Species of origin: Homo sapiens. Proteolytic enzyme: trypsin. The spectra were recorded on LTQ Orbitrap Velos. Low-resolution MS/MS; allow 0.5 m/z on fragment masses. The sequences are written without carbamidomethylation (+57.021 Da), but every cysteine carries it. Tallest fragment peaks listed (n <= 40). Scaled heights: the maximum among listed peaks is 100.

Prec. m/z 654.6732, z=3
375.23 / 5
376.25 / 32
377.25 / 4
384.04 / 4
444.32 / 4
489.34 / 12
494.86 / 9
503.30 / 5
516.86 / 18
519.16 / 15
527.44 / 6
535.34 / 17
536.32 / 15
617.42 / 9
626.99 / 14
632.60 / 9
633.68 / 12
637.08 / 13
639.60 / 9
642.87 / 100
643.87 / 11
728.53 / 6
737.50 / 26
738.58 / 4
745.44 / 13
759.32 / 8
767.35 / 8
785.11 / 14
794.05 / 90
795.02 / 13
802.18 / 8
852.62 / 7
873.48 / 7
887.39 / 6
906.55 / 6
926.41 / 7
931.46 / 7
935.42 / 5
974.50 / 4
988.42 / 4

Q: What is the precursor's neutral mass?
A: The value is 1960.998 Da, the product of (m/z − 1.00728) and 3.

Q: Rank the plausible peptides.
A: VM[+15.9949]QQQQQTTQQQLPQK[+4.0251] - 0.99

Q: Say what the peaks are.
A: 375.23 b3; 376.25 y3; 377.25 y3 isotope; 489.34 y4; 494.86 b8 2+; 503.30 b4; 617.42 y5; 737.50 b12 2+; 745.44 y6; 759.32 b6; 785.11 b13-H2O 2+; 794.05 b13 2+; 873.48 y7; 887.39 b7; 906.55 b15 2+; 974.50 y8; 988.42 b8

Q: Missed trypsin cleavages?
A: No missed sites.